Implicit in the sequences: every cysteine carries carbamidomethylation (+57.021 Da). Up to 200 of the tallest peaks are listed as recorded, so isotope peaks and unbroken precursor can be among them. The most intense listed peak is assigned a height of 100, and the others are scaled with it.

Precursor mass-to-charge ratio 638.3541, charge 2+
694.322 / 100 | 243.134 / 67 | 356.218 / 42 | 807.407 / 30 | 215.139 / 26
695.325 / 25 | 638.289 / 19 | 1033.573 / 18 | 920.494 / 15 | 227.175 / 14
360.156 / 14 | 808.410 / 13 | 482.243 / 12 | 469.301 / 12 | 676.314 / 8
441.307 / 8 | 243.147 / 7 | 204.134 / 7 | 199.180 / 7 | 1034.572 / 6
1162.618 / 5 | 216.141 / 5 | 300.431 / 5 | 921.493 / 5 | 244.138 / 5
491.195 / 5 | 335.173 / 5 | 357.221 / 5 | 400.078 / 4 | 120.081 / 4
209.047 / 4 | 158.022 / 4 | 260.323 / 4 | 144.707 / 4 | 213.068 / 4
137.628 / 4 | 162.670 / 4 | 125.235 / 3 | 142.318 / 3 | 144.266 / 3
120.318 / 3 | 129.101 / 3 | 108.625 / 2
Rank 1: IELLIPDFMGK
Certainty: 0.99
Molecular formula: C60H98N12O16S
Calculated monoisotopic mass: 1274.6944 Da
Error: -0.6 ppm
Protein match: Lipoyl synthase (lipA, A0A2M8TQ23)
Taxon: Prevotella intermedia
Precursor neutral mass: 1274.694 Da
Residues whose order the peaks leave open: P6-D7, G10-K11
Annotated peaks: 120.081 -> imm(F) | 129.101 -> y1-H2O | 199.180 -> int LL-CO | 204.134 -> y2 | 215.139 -> a2 | 216.141 -> a2 M+1 | 227.175 -> int LL | 243.134 -> b2 | 244.138 -> b2 M+1 | 335.173 -> y3 | 356.218 -> b3 | 357.221 -> b3 M+1 | 360.156 -> int PDF | 441.307 -> a4 | 469.301 -> b4 | 482.243 -> y4 | 491.195 -> int PDFM | 676.314 -> y6-H2O | 694.322 -> y6 | 695.325 -> y6 M+1 | 807.407 -> y7 | 808.410 -> y7 M+1 | 920.494 -> y8 | 921.493 -> y8 M+1 | 1033.573 -> y9 | 1034.572 -> y9 M+1 | 1162.618 -> y10

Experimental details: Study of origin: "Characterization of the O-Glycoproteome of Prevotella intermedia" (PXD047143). Sample species: Prevotella intermedia ATCC 25611 = DSM 20706. Proteolytic enzyme: trypsin. What were the spectra measured on? Orbitrap Fusion Lumos.